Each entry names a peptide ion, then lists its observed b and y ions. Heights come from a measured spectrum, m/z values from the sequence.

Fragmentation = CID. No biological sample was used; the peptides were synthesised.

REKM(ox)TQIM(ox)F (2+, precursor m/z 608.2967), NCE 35
286.151 17 b2
313.122 50 y2
414.246 25 b3
426.206 25 y3
452.239 33 b7++
525.757 50 b8++
561.281 17 b4
790.388 42 b6
903.472 100 b7

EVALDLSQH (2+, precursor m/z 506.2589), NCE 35
156.077 13 y1
229.118 8 b2
242.629 1 y4++
284.135 5 y2
300.155 11 b3
356.685 5 y6++
371.167 41 y3
392.203 17 y7++
413.239 8 b4
441.738 7 y8++
484.251 43 y4
528.266 8 b5
599.278 100 y5
641.350 10 b6
712.362 18 y6
728.383 6 b7
783.400 24 y7
856.441 9 b8

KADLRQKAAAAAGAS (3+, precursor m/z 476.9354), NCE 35
177.087 3 y2
305.146 1 y4
315.166 14 b3
420.756 2 b7++
423.227 3 y10++
447.220 2 y6
456.275 3 b8++
491.793 3 b9++
527.312 4 b10++
557.820 23 y12++
562.830 14 b11++
584.352 1 b5
598.349 27 b12++
615.333 2 y13++
626.860 47 b13++
650.852 14 y14++
662.378 100 b14++

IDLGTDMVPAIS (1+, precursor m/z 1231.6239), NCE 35
387.224 3 y4
486.292 3 y5
615.298 4 b6
617.333 7 y6
732.360 17 y7
746.339 4 b7
845.407 100 b8
942.460 1 b9
1003.513 2 y10
1013.497 13 b10
1126.581 75 b11

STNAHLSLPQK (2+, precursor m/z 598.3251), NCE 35
275.171 5 y2
303.130 7 b3
356.175 5 b7++
372.224 100 y3
374.167 13 b4
411.745 16 y7++
412.717 3 b8++
447.264 6 y8++
485.308 26 y4
504.285 49 y9++
511.226 26 b5
525.272 1 b10++
554.809 13 y10++
572.340 77 y5
624.310 46 b6
685.424 52 y6
711.342 25 b7
822.483 61 y7
824.426 78 b8
893.520 18 y8
921.479 6 b9
1007.563 14 y9
1049.537 23 b10

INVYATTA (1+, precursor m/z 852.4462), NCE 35
327.203 6 b3
490.266 14 b4
526.251 18 y5
561.303 48 b5
625.319 10 y6
662.351 56 b6
739.362 6 y7
763.398 100 b7

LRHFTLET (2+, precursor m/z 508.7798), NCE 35
249.108 45 y2
270.192 4 b2
328.187 4 b5++
362.192 9 y3
384.729 6 b6++
407.251 4 b3
449.251 100 b7++
452.238 6 y7++
463.240 9 y4
554.320 6 b4
610.308 9 y5
655.367 10 b5
747.367 4 y6
768.452 15 b6
897.494 6 b7